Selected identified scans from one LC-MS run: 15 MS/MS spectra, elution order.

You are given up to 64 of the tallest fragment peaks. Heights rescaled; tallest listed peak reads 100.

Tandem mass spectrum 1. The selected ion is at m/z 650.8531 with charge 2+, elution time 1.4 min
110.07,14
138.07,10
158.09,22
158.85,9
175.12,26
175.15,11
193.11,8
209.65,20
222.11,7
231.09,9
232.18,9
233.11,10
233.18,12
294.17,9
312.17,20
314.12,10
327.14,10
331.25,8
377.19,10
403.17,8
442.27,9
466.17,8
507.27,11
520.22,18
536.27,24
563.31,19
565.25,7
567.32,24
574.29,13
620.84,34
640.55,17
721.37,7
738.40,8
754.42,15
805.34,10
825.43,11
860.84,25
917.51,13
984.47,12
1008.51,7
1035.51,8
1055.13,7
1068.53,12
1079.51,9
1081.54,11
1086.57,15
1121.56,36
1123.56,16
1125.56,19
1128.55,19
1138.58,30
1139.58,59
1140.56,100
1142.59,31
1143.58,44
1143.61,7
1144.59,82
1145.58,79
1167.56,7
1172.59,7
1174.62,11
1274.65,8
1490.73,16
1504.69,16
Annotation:
y1: 175.12
y2: 312.17
y7: 738.40
y8: 825.43
b3: 563.31
y1-NH3: 158.09
y2-H2O: 294.17
y7-NH3: 721.37
immonium H: 110.07
Peptide call: [+304.2071]-GNSAGGLQHR
Match confidence: strong

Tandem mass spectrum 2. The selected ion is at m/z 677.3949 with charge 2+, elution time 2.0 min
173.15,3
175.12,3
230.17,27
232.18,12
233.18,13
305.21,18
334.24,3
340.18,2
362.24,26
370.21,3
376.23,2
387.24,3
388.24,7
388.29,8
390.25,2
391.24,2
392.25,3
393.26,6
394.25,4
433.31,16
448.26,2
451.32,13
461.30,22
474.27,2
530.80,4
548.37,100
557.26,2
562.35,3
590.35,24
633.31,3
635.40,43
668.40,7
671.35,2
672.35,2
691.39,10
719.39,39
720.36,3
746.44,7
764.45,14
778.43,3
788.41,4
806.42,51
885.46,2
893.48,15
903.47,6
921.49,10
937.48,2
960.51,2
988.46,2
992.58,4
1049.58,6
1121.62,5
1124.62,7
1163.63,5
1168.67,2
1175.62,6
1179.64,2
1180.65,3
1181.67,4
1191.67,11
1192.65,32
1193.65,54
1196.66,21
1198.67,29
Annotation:
y1: 451.32
y2: 548.37
y3: 635.40
y4: 764.45
y5: 893.48
b1: 362.24
b2: 461.30
b3: 590.35
b4: 719.39
b5: 806.42
b6: 903.47
y4-H2O: 746.44
b5-H2O: 788.41
b6-H2O: 885.46
a1: 334.24
a2: 433.31
a3: 562.35
a4: 691.39
a5: 778.43
p-H2O++: 668.40
whole tag: 305.21
Peptide call: [+304.2071]-GVEESPK[+304.2071]
Match confidence: very strong

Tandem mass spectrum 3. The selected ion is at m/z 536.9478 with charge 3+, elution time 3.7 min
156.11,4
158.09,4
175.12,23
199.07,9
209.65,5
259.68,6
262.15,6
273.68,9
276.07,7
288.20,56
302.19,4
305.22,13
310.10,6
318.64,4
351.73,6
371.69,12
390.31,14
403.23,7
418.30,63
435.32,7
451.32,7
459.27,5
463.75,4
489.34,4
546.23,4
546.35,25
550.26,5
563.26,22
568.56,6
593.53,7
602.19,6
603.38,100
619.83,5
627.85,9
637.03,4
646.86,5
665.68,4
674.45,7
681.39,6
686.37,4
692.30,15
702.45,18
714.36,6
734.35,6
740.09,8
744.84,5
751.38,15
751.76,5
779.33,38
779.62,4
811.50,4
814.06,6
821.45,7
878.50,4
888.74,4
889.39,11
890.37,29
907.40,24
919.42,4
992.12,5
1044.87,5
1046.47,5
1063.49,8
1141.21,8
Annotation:
y1: 175.12
y2: 288.20
y3: 403.23
y4: 563.26
y5: 692.30
y6: 779.33
y7: 907.40
y9: 1063.49
b1: 418.30
b2: 546.35
b3: 603.38
b4: 702.45
y1-NH3: 158.09
y4-NH3: 546.23
y7-H2O: 889.39
y7-NH3: 890.37
y9-NH3: 1046.47
a1: 390.31
a4: 674.45
internal C[+57.0215]D: 276.07
whole tag: 305.22
Peptide call: [+304.2071]-LQGVQSEC[+57.0215]DLR
Match confidence: very strong

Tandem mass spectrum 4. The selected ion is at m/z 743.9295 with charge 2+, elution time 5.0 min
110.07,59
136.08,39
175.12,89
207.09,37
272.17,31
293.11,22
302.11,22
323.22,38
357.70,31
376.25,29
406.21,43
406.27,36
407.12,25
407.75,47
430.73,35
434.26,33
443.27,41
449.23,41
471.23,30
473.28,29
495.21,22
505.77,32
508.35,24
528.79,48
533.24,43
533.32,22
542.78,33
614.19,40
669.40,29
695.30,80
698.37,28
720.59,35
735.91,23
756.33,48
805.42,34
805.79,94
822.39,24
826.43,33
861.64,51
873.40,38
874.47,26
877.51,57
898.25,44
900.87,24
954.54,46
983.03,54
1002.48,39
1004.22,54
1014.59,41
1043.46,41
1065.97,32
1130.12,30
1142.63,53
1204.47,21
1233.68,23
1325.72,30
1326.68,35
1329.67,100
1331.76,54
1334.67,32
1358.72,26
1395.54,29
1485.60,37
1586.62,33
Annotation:
y1: 175.12
y4: 473.28
y9: 954.54
b1: 434.26
b2: 533.32
b7: 1014.59
b8: 1142.63
Peptide call: [+304.2071]-EVPLAAEQVAR
Match confidence: strong

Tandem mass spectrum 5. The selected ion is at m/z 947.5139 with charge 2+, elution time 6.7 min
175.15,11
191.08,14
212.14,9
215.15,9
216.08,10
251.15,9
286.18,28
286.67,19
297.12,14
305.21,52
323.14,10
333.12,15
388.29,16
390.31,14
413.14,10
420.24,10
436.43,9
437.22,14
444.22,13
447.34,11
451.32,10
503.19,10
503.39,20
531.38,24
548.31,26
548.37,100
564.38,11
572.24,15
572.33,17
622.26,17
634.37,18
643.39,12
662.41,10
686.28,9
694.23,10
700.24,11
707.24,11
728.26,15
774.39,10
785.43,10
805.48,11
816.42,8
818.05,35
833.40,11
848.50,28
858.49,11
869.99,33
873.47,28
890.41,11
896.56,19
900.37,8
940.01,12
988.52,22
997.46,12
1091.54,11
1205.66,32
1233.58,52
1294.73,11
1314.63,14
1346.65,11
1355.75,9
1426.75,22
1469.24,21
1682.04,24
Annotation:
y1: 451.32
y2: 548.37
b3: 548.31
b5: 774.39
b6: 873.47
b9: 1233.58
b10: 1346.65
internal PEVDM: 572.24
internal PEVDMN: 686.28
whole tag: 305.21
Peptide call: [+304.2071]-GEGPEVDMNLPK[+304.2071]
Match confidence: very strong

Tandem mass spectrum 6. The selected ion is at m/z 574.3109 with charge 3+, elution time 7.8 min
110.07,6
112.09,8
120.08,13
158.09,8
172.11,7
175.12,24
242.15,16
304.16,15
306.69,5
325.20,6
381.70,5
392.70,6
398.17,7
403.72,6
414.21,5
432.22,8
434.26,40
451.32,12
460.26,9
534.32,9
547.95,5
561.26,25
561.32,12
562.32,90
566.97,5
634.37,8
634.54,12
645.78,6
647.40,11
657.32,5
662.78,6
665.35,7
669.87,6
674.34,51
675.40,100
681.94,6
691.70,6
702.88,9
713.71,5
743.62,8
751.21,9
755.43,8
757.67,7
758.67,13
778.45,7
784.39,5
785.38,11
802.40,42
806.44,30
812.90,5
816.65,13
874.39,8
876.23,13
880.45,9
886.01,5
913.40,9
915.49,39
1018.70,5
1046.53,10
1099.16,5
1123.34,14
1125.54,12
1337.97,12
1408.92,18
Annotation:
y1: 175.12
y2: 304.16
y3: 432.22
y4: 561.26
y5: 674.34
y6: 802.40
y7: 915.49
y8: 1046.53
b1: 434.26
b2: 562.32
b3: 675.40
b4: 806.44
y1-NH3: 158.09
y3-H2O: 414.21
y5-NH3: 657.32
y6-H2O: 784.39
y6-NH3: 785.38
y6-H2O++: 392.70
a2: 534.32
a3: 647.40
internal QI: 242.15
immonium R-NH3: 112.09
Peptide call: [+304.2071]-EQIMLQIEQER
Match confidence: very strong

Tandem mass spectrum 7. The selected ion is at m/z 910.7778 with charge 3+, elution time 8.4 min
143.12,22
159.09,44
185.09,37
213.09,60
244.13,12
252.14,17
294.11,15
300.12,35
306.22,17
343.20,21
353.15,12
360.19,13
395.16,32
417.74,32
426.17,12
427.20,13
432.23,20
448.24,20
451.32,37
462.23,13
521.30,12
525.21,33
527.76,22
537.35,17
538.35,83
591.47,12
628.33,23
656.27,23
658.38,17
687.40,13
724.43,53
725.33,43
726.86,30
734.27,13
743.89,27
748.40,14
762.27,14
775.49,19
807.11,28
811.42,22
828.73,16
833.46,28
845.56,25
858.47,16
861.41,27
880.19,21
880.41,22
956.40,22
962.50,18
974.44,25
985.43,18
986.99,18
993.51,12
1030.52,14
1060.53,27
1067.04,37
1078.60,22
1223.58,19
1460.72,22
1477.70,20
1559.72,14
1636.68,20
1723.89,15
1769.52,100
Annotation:
y1: 451.32
y2: 538.35
y3: 724.43
y6: 1078.60
b6: 656.27
y4-H2O++: 417.74
b4-H2O: 395.16
internal SPD: 300.12
internal PDWGYD: 734.27
immonium W: 159.09
Peptide call: [+42.0106]-ASPDWGYDDK[+304.2071]NGPEQWSK[+304.2071]
Match confidence: strong

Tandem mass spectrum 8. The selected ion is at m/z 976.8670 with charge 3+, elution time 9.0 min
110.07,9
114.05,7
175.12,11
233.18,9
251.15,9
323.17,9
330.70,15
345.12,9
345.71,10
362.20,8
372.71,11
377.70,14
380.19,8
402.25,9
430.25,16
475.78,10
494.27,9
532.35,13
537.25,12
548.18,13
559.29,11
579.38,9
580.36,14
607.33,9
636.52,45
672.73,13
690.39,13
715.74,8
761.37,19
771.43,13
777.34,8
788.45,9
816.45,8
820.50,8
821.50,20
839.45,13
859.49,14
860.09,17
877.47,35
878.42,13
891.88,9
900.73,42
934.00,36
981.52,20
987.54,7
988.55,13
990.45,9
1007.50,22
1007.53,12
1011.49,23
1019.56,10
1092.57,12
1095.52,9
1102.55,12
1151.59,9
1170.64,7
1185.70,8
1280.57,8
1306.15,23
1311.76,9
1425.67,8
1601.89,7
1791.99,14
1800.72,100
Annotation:
y2: 580.36
y4: 821.50
b2: 532.35
b4: 788.45
b5: 859.49
b6: 988.55
b13++: 934.00
y3-H2O++: 345.71
y4-H2O++: 402.25
b4-NH3: 771.43
b14-H2O++: 981.52
immonium H: 110.07
Peptide call: [+304.2071]-LNQQAEELQEIHEIQLQEK[+304.2071]
Match confidence: strong

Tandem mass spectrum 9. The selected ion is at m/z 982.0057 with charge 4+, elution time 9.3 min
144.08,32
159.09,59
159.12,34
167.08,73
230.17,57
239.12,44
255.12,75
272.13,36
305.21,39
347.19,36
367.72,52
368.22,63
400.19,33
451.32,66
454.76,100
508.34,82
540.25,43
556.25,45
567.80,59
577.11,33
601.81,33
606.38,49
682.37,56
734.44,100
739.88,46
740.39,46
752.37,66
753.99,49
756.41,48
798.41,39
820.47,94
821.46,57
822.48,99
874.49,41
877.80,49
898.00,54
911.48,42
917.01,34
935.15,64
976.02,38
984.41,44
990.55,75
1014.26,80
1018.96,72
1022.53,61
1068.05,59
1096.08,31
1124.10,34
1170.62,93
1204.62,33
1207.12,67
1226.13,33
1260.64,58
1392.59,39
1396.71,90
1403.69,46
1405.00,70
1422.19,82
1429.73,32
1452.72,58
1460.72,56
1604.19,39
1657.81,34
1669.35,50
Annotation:
y1: 451.32
y2: 508.34
y4: 734.44
y4++: 367.72
y5: 821.46
y6++: 454.76
y8++: 567.80
y19++: 1124.10
b3: 606.38
b5: 820.47
b19++: 1096.08
b26++: 1460.72
b7-H2O: 990.55
Peptide call: [+304.2071]-TVTDVSTIDGNAAELVSGRPVSDTTEPSSPEGK[+304.2071]
Match confidence: strong

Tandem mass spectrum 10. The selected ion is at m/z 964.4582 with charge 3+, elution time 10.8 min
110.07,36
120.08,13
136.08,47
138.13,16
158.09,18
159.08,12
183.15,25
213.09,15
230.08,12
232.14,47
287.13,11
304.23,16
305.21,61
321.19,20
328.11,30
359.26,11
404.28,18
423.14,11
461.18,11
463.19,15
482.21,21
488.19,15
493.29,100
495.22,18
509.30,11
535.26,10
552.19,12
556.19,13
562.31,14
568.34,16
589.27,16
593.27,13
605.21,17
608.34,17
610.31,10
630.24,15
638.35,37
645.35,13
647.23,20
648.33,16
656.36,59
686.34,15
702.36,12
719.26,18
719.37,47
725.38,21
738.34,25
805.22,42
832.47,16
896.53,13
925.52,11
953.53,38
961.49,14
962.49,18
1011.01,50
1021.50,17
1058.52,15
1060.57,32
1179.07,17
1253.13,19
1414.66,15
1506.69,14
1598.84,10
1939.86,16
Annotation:
y2: 232.14
y6: 648.33
y7: 719.37
y9: 961.49
y10: 1060.57
b2: 493.29
b3: 656.36
b6: 953.53
y1-NH3: 158.09
b3-H2O: 638.35
b4-H2O: 725.38
internal PDD: 328.11
immonium Y: 136.08
whole tag: 305.21
Peptide call: [+304.2071]-STYSPLPDDYNC[+57.0215]NVELALTSDGR
Match confidence: strong

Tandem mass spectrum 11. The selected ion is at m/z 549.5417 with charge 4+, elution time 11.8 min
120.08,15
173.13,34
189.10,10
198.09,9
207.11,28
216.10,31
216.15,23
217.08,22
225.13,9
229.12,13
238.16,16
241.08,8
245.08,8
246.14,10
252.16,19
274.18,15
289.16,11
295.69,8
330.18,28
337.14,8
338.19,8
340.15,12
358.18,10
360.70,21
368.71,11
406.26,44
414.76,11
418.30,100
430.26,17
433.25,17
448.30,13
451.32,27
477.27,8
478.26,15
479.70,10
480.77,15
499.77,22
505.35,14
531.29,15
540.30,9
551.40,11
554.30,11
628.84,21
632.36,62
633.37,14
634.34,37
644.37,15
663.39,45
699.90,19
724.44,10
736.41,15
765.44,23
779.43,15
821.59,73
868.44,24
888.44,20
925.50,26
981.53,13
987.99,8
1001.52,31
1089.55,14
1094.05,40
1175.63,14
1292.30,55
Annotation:
y2: 274.18
y4: 531.29
y5: 644.37
y7: 888.44
y8: 1001.52
b1: 406.26
b3: 632.36
immonium F: 120.08
Peptide call: [+304.2071]-TPESQLFSIEDIQEVR
Match confidence: strong

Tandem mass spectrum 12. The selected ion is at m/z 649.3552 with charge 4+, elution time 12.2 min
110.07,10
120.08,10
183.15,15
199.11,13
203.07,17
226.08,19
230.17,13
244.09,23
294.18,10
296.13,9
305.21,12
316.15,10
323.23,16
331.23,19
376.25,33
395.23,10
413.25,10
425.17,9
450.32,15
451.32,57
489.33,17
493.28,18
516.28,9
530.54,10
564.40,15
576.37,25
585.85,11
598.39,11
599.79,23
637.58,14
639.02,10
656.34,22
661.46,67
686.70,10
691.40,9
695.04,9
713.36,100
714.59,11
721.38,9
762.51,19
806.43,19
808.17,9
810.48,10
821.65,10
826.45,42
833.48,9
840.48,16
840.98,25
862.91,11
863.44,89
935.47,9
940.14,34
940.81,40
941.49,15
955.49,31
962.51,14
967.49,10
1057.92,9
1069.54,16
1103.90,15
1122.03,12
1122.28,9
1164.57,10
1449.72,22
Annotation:
y1: 451.32
y2: 564.40
y3: 661.46
y3++: 331.23
y4: 762.51
b1: 376.25
b2: 489.33
b3: 576.37
b4: 691.40
b5: 806.43
b6: 863.44
b7: 962.51
b9: 1164.57
y8-H2O++: 585.85
internal LSD: 316.15
whole tag: 305.21
Peptide call: [+304.2071]-ALSDDGVSDLEDPTLTPLK[+304.2071]
Match confidence: very strong

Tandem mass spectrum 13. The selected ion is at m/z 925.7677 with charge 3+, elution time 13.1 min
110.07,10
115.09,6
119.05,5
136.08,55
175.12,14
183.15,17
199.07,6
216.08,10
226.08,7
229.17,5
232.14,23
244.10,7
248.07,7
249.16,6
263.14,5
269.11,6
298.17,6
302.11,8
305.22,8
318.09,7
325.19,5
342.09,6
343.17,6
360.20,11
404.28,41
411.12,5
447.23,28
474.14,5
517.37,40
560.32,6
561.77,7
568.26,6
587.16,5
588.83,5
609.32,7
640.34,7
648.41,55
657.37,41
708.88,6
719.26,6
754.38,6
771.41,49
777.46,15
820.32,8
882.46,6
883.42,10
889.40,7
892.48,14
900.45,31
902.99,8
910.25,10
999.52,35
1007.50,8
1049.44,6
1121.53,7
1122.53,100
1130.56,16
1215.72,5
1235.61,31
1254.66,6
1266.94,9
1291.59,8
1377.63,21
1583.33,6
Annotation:
y1: 175.12
y2: 232.14
y3: 360.20
y4: 447.23
y5: 560.32
y6: 657.37
y7: 771.41
y8: 900.45
y9: 999.52
y10: 1130.56
y12: 1377.63
b1: 404.28
b2: 517.37
b3: 648.41
b4: 777.46
b5: 892.48
b6: 1007.50
b7: 1122.53
b8: 1235.61
y3-NH3: 343.17
y6-NH3: 640.34
y7-NH3: 754.38
y8-NH3: 883.42
internal SC[+57.0215]: 248.07
internal PIS: 298.17
internal NPI: 325.19
immonium Y: 136.08
Peptide call: [+304.2071]-VLMEDDDLYSC[+57.0215]MVENPISQGR
Match confidence: very strong

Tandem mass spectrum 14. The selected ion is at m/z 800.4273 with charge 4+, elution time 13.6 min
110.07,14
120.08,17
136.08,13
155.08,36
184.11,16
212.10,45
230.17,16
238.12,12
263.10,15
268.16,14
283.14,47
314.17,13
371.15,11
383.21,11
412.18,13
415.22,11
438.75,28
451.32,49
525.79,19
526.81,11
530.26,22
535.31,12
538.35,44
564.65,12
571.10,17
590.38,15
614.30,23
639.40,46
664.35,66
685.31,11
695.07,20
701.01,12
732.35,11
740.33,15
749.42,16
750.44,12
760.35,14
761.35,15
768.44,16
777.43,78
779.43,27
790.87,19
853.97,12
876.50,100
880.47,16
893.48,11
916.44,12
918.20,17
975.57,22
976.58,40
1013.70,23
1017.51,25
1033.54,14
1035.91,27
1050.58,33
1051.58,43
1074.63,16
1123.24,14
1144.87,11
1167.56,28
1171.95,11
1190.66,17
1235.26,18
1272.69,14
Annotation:
y1: 451.32
y2: 538.35
y3: 639.40
y4: 768.44
y7: 1050.58
y7++: 525.79
b2: 535.31
b3: 664.35
b4: 777.43
b5: 876.50
b6: 975.57
b7: 1074.63
y4-H2O: 750.44
y7-NH3: 1033.54
b9-H2O: 1272.69
internal PGI: 268.16
internal PNA: 283.14
internal VVD: 314.17
internal DTPG: 371.15
internal PNAE: 412.18
internal PGIFD: 530.26
immonium F: 120.08
Peptide call: [+304.2071]-ETELVVVDTPGIFDTEVPNAETSK[+304.2071]
Match confidence: strong

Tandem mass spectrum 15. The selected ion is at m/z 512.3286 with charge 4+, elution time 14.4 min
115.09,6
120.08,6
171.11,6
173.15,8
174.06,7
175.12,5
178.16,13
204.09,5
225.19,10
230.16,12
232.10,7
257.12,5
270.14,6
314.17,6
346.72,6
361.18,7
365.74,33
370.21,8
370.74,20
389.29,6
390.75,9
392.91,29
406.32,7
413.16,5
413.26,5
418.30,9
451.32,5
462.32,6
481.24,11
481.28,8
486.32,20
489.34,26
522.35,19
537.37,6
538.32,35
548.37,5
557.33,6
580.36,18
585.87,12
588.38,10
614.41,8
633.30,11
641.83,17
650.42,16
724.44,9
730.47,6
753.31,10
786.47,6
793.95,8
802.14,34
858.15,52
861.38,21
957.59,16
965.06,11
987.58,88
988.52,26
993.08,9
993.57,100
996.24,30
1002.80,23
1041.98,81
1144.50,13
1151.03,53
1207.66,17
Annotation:
y1: 451.32
y2: 522.35
y4: 650.42
b1: 418.30
b2: 489.34
b4: 730.47
Peptide call: [+304.2071]-LAIQLGAQALLGAAK[+304.2071]
Match confidence: strong

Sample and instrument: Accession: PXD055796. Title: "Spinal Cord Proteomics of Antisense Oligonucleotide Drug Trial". Material from Homo sapiens was analysed. Post-mortem spinal cord tissue from C9orf72 ALS patients treated with the antisense oligonucleotide BIIB078, untreated C9orf72 ALS cases and controls was profiled by global proteomics to assess target engagement and proteome changes. Samples were TMT-multiplexed in two batches, each fractionated offline by high-pH reversed-phase chromatography. Recorded for this sample: run type: fraction series; material: spinal cord tissue; extract: high-pH reversed-phase peptide fraction; fraction: 58. Proteolysis: trypsin. Run on Orbitrap Astral, fragmented with HCD.